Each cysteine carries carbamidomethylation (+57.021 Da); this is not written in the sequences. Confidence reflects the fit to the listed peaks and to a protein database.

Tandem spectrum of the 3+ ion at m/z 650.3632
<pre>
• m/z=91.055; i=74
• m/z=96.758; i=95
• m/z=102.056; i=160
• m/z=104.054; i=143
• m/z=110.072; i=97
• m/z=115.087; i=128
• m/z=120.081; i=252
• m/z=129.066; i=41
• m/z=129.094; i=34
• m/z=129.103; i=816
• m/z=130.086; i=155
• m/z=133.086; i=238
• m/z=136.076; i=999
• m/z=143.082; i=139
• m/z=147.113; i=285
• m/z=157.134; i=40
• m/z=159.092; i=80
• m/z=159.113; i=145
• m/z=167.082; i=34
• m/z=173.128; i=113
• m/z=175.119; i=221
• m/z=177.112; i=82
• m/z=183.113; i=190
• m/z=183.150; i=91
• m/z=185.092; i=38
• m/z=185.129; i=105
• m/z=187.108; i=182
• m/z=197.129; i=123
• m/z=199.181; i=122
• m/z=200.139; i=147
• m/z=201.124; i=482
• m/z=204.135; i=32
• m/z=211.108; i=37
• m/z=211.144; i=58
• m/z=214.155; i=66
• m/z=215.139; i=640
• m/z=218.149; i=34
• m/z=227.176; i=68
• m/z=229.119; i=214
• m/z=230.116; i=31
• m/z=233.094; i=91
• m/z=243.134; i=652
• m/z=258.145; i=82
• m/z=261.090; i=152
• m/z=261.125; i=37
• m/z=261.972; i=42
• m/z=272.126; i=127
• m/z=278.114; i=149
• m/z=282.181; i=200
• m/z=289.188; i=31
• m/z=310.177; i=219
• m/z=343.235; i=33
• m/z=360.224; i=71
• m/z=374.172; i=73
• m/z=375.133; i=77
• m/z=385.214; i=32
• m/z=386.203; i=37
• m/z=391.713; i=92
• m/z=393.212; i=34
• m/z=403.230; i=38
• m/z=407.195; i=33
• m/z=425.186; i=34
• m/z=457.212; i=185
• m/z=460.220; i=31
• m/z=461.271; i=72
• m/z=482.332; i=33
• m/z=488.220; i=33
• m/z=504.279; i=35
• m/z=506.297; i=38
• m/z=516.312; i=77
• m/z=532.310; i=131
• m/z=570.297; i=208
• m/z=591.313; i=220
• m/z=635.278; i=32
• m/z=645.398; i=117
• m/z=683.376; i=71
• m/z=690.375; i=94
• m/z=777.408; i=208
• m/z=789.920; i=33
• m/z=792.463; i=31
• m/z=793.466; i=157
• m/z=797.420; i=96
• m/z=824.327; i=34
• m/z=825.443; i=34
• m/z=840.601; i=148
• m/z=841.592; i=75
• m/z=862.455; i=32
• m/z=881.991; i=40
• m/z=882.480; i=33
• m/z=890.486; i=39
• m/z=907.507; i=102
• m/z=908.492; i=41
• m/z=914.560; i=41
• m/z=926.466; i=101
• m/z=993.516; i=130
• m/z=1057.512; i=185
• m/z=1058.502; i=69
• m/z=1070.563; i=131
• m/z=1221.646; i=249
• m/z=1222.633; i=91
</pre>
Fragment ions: F immonium (120.081) | y11 (1221.646) | y1 (175.119) | y5 (591.313) | y7 (777.408) | b3-H2O (282.181) | b2 (187.108) | a2 (159.113) | y6 (690.375) | y17++ (881.991) | y8 (890.486) | y3 (403.230) | y3-NH3 (386.203) | y4 (504.279) | y16++ (825.443) | y15++ (789.920) | y3-H2O (385.214)
Sequence: VSLATGAKPSFISVSTIDR, 0.99
Modifications: none | Formula: C86H145N23O28 | Matched intensity: 16% | From protein: Sortilin N-terminal domain-containing protein (TRIADDRAFT_58585, B3S341) | Residues: 140-158 | Stretches of unproven order: V1-S2, T5-K8, P9-F11, I17-D18
Probable second peptide in the scan: IEMENIIM(ox)YK/2 at m/z 650.32, with y1 (147.113) | b2 (243.134) | y2 (310.177) | b3 (374.172) | y3 (457.212) | y4 (570.297) | y5 (683.376) | y6 (797.420) | y7 (926.466) | y8 (1057.512)

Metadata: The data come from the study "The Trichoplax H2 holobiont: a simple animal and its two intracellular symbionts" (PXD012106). The sample is from Trichoplax sp. H2. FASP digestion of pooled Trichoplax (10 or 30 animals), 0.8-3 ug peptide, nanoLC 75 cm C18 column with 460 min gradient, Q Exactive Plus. The sample: material: whole animals. Proteolysis was carried out with trypsin. Spectra were acquired by HCD fragmentation.